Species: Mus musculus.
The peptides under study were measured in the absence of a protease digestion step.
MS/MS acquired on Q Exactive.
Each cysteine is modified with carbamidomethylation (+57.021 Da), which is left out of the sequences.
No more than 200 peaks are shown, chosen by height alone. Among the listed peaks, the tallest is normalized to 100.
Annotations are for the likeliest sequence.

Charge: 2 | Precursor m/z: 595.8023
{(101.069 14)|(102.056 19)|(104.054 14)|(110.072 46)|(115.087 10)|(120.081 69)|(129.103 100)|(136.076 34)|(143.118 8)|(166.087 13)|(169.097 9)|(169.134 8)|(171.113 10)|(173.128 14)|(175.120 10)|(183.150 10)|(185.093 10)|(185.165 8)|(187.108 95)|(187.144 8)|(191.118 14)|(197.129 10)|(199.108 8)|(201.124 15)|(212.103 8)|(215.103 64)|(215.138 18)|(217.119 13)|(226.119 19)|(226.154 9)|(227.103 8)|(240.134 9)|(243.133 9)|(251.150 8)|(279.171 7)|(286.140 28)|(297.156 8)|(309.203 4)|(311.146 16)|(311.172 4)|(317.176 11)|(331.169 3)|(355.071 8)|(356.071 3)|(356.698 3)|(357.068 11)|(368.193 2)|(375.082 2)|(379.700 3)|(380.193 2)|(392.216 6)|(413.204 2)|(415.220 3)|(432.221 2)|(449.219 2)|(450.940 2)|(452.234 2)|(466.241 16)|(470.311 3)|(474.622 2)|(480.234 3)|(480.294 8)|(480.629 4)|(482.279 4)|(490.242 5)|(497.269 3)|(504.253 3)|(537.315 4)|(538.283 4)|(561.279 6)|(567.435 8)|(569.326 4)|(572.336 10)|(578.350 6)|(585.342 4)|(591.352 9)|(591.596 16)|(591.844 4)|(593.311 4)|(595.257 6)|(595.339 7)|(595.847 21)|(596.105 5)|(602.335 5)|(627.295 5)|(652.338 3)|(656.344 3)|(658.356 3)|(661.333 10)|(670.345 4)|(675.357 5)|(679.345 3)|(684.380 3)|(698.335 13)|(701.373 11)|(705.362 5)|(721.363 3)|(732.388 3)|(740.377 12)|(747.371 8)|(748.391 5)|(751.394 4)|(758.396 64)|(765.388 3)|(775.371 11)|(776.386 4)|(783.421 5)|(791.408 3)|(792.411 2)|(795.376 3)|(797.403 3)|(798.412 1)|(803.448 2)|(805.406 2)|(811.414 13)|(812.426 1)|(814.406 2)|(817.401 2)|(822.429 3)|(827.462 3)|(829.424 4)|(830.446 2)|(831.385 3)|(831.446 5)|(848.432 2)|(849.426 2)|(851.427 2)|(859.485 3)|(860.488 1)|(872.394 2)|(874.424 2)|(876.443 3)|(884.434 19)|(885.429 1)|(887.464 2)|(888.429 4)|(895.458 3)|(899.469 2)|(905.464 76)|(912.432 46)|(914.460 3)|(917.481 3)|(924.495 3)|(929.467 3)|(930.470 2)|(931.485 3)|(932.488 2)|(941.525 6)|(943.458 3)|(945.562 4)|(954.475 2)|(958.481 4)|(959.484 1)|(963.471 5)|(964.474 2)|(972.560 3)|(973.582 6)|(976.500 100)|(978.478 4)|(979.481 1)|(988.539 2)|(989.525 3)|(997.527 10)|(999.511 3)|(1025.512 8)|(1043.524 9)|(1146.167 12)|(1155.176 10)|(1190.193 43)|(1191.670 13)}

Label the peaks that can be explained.
102.056	immonium E
110.072	immonium H
120.081	immonium F
143.118	int VA-28
166.087	y1
171.113	int VA
187.108	a2
215.103	b2
251.150	int HL
279.171	y2
286.140	b3
379.700	y6^2
480.234	int GERH
490.242	int FGER
504.253	b9-18^2
538.283	y9^2
572.336	y4
701.373	y5
740.377	y6-18
758.396	y6
775.371	b7
884.434	a8
888.429	y7-17
905.464	y7
912.432	b8
958.481	y8-18
959.484	y8-18 M+1
976.500	y8
997.527	a9
1025.512	b9

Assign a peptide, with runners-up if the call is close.
DVAFGERHLF (confident)

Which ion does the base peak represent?
Ion y8 is the peak at m/z 976.500: the last 8 residues (AFGERHLF), charge 1+.

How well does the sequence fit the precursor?
From the calculated m/z, 595.8013, an error of +1.7 ppm follows.